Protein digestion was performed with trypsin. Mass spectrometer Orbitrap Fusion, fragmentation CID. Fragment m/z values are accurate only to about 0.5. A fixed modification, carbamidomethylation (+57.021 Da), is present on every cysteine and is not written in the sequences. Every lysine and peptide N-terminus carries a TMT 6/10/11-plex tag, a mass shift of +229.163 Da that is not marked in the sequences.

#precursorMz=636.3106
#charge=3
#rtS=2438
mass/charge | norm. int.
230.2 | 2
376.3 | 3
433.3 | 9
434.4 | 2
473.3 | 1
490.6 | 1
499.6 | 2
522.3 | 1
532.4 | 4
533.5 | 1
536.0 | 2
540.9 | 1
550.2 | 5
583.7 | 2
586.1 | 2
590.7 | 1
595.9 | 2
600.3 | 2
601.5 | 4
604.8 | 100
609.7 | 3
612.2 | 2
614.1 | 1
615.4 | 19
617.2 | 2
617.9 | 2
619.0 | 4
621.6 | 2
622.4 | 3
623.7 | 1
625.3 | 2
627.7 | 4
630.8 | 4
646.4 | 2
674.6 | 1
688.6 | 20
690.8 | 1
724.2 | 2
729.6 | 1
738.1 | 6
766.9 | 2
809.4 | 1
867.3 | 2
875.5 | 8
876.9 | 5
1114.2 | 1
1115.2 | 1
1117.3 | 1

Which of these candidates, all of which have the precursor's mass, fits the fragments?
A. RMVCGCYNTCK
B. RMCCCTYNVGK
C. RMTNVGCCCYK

Candidate B.

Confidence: 99%
Assignments:
b8(2+): 688.6
y8(2+): 615.4
y2: 433.3
b9(2+): 738.1
y3: 532.4
b7-18(2+): 622.4
y1: 376.3
y2 iso1: 434.4
y4: 646.4
y7(2+): 536.0
y3 iso1: 533.5